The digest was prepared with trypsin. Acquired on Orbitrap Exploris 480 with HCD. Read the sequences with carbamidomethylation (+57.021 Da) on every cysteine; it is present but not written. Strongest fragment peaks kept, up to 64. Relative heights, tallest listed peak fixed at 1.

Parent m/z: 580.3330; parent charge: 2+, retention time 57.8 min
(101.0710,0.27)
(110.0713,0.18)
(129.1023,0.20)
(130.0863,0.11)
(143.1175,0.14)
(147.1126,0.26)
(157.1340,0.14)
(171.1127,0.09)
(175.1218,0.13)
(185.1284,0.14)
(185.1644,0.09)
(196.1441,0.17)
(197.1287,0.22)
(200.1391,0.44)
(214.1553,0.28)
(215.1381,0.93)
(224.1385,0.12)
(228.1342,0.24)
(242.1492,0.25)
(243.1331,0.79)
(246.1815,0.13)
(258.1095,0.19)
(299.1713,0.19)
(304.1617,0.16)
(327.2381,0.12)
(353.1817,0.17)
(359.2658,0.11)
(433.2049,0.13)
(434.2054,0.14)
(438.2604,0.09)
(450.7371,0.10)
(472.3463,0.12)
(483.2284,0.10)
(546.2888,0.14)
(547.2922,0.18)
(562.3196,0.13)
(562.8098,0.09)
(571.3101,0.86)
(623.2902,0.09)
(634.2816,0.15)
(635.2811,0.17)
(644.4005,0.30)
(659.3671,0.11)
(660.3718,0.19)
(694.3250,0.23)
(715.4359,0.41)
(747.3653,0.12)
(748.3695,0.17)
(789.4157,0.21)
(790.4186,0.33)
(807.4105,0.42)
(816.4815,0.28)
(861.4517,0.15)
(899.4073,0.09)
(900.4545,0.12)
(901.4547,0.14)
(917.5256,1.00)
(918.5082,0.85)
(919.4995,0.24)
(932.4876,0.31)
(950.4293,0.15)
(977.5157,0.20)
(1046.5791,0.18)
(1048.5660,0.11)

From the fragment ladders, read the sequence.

The precursor m/z of 580.3330 at charge 2+ translates to a neutral mass of 1158.651 Da.

y ions in order from the C-terminus, measured from water plus a proton (19.018):
y1 147.1126: +128.0948 = K
y2 246.1815: +99.0689 = V
y3 359.2658: +113.0843 = L/I
y4 472.3463: +113.0805 = L/I
y6 644.4005: +172.0542 = perhaps D + G (order unknown)
y7 715.4359: +71.0354 = A
y8 816.4815: +101.0456 = T
y9 917.5256: +101.0441 = T
y10 1046.5791: +129.0535 = E
Step from the last y ion to MH+: 113.08 = L/I

These steps get as far as LETTA(172.0542 Da)LLVK, leaving the gaps open. Any L could be I.

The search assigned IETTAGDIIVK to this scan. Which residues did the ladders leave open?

172.0542 = GD (calculated 172.048)
Whole peptide: calculated 1158.650 Da, measured 1158.651.

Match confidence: almost certain
Identified fragments: 129.1023 = y1-H2O, 130.0863 = y1-NH3, 147.1126 = y1, 215.1381 = a2, 243.1331 = b2, 246.1815 = y2, 359.2658 = y3, 472.3463 = y4, 644.4005 = y6, 715.4359 = y7, 816.4815 = y8, 917.5256 = y9, 1046.5791 = y10